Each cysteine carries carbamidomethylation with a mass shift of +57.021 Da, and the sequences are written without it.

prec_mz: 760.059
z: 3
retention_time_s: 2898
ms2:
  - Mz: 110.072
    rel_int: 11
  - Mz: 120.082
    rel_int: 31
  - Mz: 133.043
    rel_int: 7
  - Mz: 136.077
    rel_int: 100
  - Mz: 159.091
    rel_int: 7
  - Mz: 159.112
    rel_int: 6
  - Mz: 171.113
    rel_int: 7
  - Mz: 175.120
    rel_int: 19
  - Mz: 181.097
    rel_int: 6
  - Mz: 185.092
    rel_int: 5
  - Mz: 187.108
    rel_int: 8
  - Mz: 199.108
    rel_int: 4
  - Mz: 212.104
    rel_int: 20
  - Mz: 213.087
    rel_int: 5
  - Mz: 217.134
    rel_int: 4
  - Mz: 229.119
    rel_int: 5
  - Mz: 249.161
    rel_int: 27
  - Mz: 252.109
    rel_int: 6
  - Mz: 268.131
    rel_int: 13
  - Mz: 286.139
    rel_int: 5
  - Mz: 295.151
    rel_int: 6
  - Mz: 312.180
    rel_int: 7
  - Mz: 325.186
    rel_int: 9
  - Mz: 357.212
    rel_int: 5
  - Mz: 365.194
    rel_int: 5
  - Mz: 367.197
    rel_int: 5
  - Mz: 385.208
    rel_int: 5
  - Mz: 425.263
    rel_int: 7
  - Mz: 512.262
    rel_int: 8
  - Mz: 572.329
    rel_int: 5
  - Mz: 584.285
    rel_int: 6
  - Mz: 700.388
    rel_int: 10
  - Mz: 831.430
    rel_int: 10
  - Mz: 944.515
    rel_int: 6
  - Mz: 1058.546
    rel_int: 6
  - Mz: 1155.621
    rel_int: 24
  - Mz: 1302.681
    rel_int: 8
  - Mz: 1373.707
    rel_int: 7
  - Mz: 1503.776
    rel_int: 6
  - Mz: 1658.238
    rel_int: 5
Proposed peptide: YLDPTSVEAFPNLMQFIHR
Confidence: almost certain, 99%
Could also be: none in contention
Monoisotopic mass: 2277.1252 Da
Matched intensity: 87%
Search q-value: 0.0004
Precursor neutral mass: 2277.155 Da
Residues whose order the peaks leave open: Y1-E8
Fragment matches: {"110.072": "H immonium", "120.082": "F immonium", "136.077": "Y immonium", "159.112": "internal-SV-CO", "171.113": "internal-PT-CO", "175.120": "y(1)", "181.097": "internal-PT-H2O", "185.092": "internal-DP-CO", "187.108": "internal-SV", "199.108": "internal-PT", "212.104": "internal-PN", "213.087": "internal-DP", "229.119": "internal-LD", "249.161": "a(2)", "268.131": "internal-PTS-H2O", "286.139": "internal-PTS", "295.151": "y(2)-NH3", "312.180": "y(2)", "325.186": "internal-PNL", "385.208": "internal-PTSV", "425.263": "y(3)", "572.329": "y(4)", "584.285": "internal-PNLMQ", "700.388": "y(5)", "831.430": "y(6)", "944.515": "y(7)", "1058.546": "y(8)", "1155.621": "y(9)", "1302.681": "y(10)", "1373.707": "y(11)"}

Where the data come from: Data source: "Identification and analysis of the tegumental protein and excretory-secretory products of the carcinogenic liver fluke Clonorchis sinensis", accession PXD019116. The study's record names Rattus norvegicus and Clonorchis sinensis. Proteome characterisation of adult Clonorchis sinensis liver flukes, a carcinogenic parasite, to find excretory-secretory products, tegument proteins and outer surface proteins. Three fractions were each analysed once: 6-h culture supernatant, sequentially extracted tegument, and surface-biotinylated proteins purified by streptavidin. Conditions of this sample: time: adult stage. Digestion protease: trypsin. Tandem mass spectra were obtained on LTQ Orbitrap Elite.